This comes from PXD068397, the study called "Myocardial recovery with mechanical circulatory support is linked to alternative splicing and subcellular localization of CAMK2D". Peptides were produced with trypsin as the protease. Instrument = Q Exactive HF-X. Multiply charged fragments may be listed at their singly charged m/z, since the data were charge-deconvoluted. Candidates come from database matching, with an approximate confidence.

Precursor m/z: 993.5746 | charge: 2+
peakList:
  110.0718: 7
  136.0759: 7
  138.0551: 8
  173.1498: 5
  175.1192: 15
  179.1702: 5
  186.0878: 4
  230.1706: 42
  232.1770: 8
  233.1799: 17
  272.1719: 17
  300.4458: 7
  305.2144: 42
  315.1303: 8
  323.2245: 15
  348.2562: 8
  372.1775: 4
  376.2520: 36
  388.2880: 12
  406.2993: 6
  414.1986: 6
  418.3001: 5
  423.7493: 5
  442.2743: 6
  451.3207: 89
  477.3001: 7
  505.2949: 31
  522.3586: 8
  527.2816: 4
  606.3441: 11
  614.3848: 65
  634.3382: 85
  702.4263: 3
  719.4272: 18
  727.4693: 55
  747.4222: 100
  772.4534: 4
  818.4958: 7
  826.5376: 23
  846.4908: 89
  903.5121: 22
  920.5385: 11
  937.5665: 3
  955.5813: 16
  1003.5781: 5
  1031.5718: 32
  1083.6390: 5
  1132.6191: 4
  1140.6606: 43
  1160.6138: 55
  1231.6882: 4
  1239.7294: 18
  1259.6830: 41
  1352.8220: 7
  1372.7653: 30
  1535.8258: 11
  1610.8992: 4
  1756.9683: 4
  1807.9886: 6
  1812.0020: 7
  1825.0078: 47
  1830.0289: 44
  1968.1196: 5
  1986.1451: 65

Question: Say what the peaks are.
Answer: 451.3207 is y1 +K(+304.21), 614.3848 is y2 +Y, 727.4693 is y3 +L, 826.5376 is y4 +V, 955.5813 is y5 +E, 1083.6390 is y6 +Q, 1140.6606 is y7 +G, 1239.7294 is y8 +V, 1352.8220 is y9 +L, 1610.8992 is y11 +EE, 376.2520 is b1 +(+304.21)-A, 505.2949 is b2 +E, 634.3382 is b3 +E, 747.4222 is b4 +L, 846.4908 is b5 +V, 903.5121 is b6 +G, 1031.5718 is b7 +Q, 1160.6138 is b8 +E, 1259.6830 is b9 +V, 1372.7653 is b10 +L, 1535.8258 is b11 +Y, 937.5665 is y5-H2O, 348.2562 is a1, 477.3001 is a2, 606.3441 is a3, 719.4272 is a4, 818.4958 is a5, 1003.5781 is a7, 1132.6191 is a8, 1231.6882 is a9, 1986.1451 is p, 186.0878 is internal-GQ, 315.1303 is internal-GQE, 372.1775 is internal-EEL, 414.1986 is internal-VGQE, 136.0759 is Imm-Y, 305.2144 is tag ion

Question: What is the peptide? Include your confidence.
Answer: (+304.21)-AEELVGQEVLYK(+304.21) (prob. 0.99)

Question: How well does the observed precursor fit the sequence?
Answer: With a calculated m/z of 993.5738, the error comes to +0.8 ppm.

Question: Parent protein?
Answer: Phospholipase A and acyltransferase 3 (PLAAT3, P53816), residues 96 to 107.